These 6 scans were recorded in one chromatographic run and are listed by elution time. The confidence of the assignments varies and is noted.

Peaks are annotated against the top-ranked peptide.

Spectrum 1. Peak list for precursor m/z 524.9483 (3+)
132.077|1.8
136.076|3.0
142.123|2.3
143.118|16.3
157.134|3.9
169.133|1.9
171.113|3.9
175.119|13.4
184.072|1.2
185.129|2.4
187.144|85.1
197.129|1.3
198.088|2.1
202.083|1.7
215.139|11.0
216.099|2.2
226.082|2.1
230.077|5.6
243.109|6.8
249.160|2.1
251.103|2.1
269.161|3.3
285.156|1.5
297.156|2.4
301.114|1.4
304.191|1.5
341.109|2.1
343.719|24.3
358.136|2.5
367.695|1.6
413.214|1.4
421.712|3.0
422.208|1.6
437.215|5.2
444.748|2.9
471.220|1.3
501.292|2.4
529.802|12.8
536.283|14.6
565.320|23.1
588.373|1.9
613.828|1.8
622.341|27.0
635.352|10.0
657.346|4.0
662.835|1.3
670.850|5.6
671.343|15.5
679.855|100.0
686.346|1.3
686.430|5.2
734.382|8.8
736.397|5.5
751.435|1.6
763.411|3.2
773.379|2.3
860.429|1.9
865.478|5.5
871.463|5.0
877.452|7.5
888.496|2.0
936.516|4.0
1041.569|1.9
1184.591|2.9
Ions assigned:
- 175.12: y_1 +R
- 686.43: y_5
- 343.72: y_5²⁺
- 888.50: y_7 +SD
- 444.75: y_7²⁺
- 501.29: y_8²⁺ +I
- 529.80: y_9²⁺ +G
- 565.32: y_10²⁺ +A
- 622.34: y_11²⁺ +N
- 679.86: y_12²⁺ +N[+0.9840]
- 736.40: y_13²⁺ +L
- 215.14: b_2 +TL
- 871.46: y_7-NH3
- 1041.57: y_9-NH3
- 613.83: y_11-NH3²⁺
- 670.85: y_12-H2O²⁺
- 671.34: y_12-NH3²⁺
- 197.13: b_2-H2O
- 187.14: a_2
- 143.12: GI-CO internal
- 171.11: GI internal
- 202.08: N[+0.9840]N-CO internal
- 230.08: N[+0.9840]N internal
- 243.11: NAG internal
- 301.11: N[+0.9840]NA internal
- 358.14: N[+0.9840]NAG internal
Suggested sequence: TLN[+0.9840]NAGISDIRIER
Certainty: almost certain

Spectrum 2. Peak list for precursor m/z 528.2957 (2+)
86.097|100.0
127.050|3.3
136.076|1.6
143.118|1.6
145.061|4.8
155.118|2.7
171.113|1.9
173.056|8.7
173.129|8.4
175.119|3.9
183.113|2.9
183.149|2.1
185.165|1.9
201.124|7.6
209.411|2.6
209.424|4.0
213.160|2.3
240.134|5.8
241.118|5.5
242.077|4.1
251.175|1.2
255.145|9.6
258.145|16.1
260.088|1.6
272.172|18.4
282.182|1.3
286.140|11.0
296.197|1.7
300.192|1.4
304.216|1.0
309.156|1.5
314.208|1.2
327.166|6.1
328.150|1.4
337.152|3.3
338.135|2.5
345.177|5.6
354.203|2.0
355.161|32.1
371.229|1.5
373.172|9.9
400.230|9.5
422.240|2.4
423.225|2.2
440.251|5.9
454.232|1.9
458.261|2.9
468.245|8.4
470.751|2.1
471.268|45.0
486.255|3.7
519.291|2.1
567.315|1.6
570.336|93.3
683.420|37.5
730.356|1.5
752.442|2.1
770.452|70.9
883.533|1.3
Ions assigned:
- 175.12: y_1 +R
- 272.17: y_2 +P
- 400.23: y_3 +Q
- 471.27: y_4 +A
- 570.34: y_5 +V
- 683.42: y_6 +I
- 770.45: y_7 +S
- 883.53: y_8 +L
- 173.06: b_2 +N[+0.9840]G
- 286.14: b_3 +L
- 373.17: b_4 +S
- 486.26: b_5 +I
- 255.15: y_2-NH3
- 752.44: y_7-H2O
- 355.16: b_4-H2O
- 468.25: b_5-H2O
- 567.32: b_6-H2O
- 145.06: a_2
- 258.15: a_3
- 345.18: a_4
- 458.26: a_5
- 519.29: precursor-H2O²⁺
- 143.12: GL-CO internal
- 171.11: GL internal
- 173.13: LS-CO internal
- 183.11: LS-H2O internal
- 185.17: IV-CO internal
- 201.12: LS internal
- 213.16: IV internal
- 282.18: SIV-H2O internal
- 296.20: LSI-H2O internal
- 300.19: SIV internal
- 314.21: LSI internal
- 371.23: GLSI internal
- 86.10: immonium L/I
Suggested sequence: N[+0.9840]GLSIVAQPR
Certainty: almost certain

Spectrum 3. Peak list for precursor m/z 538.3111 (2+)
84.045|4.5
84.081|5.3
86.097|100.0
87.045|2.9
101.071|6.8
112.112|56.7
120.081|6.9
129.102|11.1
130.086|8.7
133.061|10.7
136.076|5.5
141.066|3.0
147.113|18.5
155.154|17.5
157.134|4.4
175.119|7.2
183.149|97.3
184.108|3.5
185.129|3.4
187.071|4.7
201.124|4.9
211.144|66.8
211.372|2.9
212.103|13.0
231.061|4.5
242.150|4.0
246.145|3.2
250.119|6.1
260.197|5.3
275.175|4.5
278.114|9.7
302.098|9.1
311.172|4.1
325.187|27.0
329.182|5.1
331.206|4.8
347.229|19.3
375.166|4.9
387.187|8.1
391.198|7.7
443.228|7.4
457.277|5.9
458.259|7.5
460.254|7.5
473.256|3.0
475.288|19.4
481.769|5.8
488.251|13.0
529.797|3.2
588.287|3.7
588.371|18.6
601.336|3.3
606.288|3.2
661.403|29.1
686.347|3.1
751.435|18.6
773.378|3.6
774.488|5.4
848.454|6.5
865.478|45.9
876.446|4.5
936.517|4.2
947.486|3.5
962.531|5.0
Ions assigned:
- 147.11: y_1 +K
- 260.20: y_2 +L
- 347.23: y_3 +S
- 475.29: y_4 +Q
- 588.37: y_5 +I
- 751.44: y_6 +Y
- 865.48: y_7 +N
- 936.52: y_8 +A
- 211.14: b_2 +[+26.0157]-IA
- 325.19: b_3 +N
- 488.25: b_4 +Y
- 601.34: b_5 +I
- 129.10: y_1-H2O
- 130.09: y_1-NH3
- 457.28: y_4-H2O
- 458.26: y_4-NH3
- 848.45: y_7-NH3
- 112.11: a_1
- 183.15: a_2
- 460.25: a_4
- 529.80: precursor-NH3²⁺
- 201.12: SL internal
- 242.15: IQ internal
- 250.12: NY-CO internal
- 278.11: NY internal
- 311.17: IQS-H2O internal
- 329.18: IQS internal
- 391.20: NYI internal
- 84.05: immonium Q-NH3
- 84.08: immonium K-NH3
- 86.10: immonium L/I
- 101.07: immonium Q
- 136.08: immonium Y
Suggested sequence: [+26.0157]-IANYIQSLK
Certainty: more likely than not

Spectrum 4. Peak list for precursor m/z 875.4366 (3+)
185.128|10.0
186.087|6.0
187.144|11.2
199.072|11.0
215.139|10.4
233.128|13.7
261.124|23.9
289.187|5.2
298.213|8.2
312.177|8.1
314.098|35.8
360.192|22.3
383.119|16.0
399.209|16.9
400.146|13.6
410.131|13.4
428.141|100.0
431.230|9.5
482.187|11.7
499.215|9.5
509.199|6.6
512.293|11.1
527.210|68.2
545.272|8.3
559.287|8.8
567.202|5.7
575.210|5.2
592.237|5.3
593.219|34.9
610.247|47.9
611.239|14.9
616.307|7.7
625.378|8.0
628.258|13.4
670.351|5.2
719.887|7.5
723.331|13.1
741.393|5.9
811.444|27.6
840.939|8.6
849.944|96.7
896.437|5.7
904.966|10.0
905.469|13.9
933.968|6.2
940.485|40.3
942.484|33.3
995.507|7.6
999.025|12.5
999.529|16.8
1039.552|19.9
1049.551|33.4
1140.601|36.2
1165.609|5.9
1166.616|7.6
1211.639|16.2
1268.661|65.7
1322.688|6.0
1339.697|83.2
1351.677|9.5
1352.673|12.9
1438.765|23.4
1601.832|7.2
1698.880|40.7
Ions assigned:
- 312.18: y_2 +HR
- 399.21: y_3 +S
- 512.29: y_4 +L
- 625.38: y_5 +I
- 811.44: y_7 +GE
- 940.49: y_8 +E
- 1039.55: y_9 +V
- 1140.60: y_10 +T
- 1211.64: y_11 +A
- 1268.66: y_12 +G
- 1339.70: y_13 +A
- 670.35: y_13²⁺
- 1438.77: y_14 +V
- 719.89: y_14²⁺
- 1601.83: y_15 +Y
- 1698.88: y_16 +P
- 849.94: y_16²⁺
- 942.48: y_18²⁺ +GQ
- 999.03: y_19²⁺ +I
- 1049.55: y_20²⁺ +T
- 199.07: b_2 +[+26.0157]-DG
- 314.10: b_3 +D
- 428.14: b_4 +N
- 527.21: b_5 +V
- 628.26: b_6 +T
- 840.94: y_16-H2O²⁺
- 904.97: y_17-H2O²⁺
- 905.47: y_17-NH3²⁺
- 933.97: y_18-NH3²⁺
- 410.13: b_4-H2O
- 509.20: b_5-H2O
- 610.25: b_6-H2O
- 723.33: b_7-H2O
- 400.15: a_4
- 499.22: a_5
- 186.09: GQ internal
- 187.14: TI-CO internal
- 215.14: TI internal
- 233.13: PY-CO internal
- 261.12: PY internal
- 360.19: PYV internal
- 431.23: PYVA internal
- 559.29: PYVAGA internal
- 999.53: y_19²⁺ isotope
Suggested sequence: [+26.0157]-DGDNVTIGQPYVAGATVEGEILSHR
Certainty: highly likely

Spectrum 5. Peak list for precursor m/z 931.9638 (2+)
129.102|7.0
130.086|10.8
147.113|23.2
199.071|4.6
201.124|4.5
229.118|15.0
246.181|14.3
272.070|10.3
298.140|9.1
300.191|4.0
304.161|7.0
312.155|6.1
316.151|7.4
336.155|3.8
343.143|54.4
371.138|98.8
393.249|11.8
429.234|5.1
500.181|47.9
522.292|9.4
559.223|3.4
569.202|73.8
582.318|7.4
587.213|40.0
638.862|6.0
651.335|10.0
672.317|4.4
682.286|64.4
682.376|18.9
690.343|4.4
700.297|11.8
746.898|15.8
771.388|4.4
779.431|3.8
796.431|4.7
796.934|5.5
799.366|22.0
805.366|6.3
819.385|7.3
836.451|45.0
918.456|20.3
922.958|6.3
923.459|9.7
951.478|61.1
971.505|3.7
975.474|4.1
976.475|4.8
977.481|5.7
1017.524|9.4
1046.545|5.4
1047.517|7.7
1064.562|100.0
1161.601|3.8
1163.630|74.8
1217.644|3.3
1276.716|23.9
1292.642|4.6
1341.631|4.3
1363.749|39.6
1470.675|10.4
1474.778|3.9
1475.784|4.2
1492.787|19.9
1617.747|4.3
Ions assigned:
- 147.11: y_1 +K
- 246.18: y_2 +V
- 393.25: y_3 +F
- 522.29: y_4 +E
- 651.34: y_5 +E
- 779.43: y_6 +K
- 836.45: y_7 +G
- 951.48: y_8 +D
- 1064.56: y_9 +I
- 1163.63: y_10 +V
- 582.32: y_10²⁺
- 1276.72: y_11 +L
- 638.86: y_11²⁺
- 1363.75: y_12 +S
- 682.38: y_12²⁺
- 1492.79: y_13 +E
- 746.90: y_13²⁺
- 796.43: y_14²⁺ +V
- 272.07: b_3 +C[+39.9949]GA
- 371.14: b_4 +V
- 500.18: b_5 +E
- 587.21: b_6 +S
- 700.30: b_7 +L
- 799.37: b_8 +V
- 1341.63: b_13
- 1470.68: b_14 +E
- 1617.75: b_15 +F
- 129.10: y_1-H2O
- 130.09: y_1-NH3
- 1046.55: y_9-H2O
- 1474.78: y_13-H2O
- 569.20: b_6-H2O
- 682.29: b_7-H2O
- 343.14: a_4
- 922.96: precursor-H2O²⁺
- 201.12: SL internal
- 229.12: VE internal
- 298.14: VES-H2O internal
- 300.19: SLV internal
- 316.15: VES internal
- 429.23: VESL internal
- 796.93: y_14²⁺ isotope
- 923.46: precursor-H2O²⁺ isotope
- 1475.78: y_13-H2O isotope
Suggested sequence: C[+39.9949]GAVESLVIDGKEEFVK
Certainty: more likely than not

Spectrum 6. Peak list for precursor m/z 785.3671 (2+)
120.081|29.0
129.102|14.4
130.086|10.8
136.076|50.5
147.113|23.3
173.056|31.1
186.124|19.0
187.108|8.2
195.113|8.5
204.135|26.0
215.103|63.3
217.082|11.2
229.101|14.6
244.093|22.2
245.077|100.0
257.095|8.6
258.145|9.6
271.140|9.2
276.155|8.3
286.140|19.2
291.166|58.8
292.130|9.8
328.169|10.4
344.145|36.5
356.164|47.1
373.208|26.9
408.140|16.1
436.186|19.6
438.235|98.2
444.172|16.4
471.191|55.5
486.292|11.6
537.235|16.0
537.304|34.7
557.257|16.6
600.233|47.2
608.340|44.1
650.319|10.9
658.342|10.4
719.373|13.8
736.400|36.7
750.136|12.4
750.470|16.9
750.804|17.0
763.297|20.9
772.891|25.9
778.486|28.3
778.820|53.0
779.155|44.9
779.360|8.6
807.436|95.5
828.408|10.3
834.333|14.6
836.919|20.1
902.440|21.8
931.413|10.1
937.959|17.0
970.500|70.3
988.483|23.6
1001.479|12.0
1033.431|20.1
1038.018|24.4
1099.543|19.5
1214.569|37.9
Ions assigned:
- 147.11: y_1 +K
- 204.14: y_2 +G
- 291.17: y_3 +S
- 438.24: y_4 +F
- 537.30: y_5 +V
- 608.34: y_6 +A
- 736.40: y_7 +Q
- 807.44: y_8 +A
- 970.50: y_9 +Y
- 1099.54: y_10 +E
- 1214.57: y_11 +D
- 257.10: b_2 +C[+39.9949]I
- 356.16: b_3 +V
- 471.19: b_4 +D
- 600.23: b_5 +E
- 763.30: b_6 +Y
- 834.33: b_7 +A
- 1033.43: b_9 +QA
- 129.10: y_1-H2O
- 130.09: y_1-NH3
- 186.12: y_2-H2O
- 187.11: y_2-NH3
- 719.37: y_7-NH3
- 229.10: a_2
- 328.17: a_3
- 215.10: VD internal
- 217.08: DE-CO internal
- 245.08: DE internal
- 271.14: AQA internal
- 292.13: FSG internal
- 344.15: VDE internal
- 408.14: DEY internal
- 120.08: immonium F
- 136.08: immonium Y
Suggested sequence: C[+39.9949]IVDEYAQAVFSGK
Certainty: more likely than not

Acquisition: Sample organism: Synechocystis sp. PCC 6803 substr. GT-I. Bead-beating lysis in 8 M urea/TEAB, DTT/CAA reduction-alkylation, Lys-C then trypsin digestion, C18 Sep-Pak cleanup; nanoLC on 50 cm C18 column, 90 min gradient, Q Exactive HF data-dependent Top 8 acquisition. The digesting enzyme was trypsin. Which instrument and fragmentation? Q Exactive HF and HCD.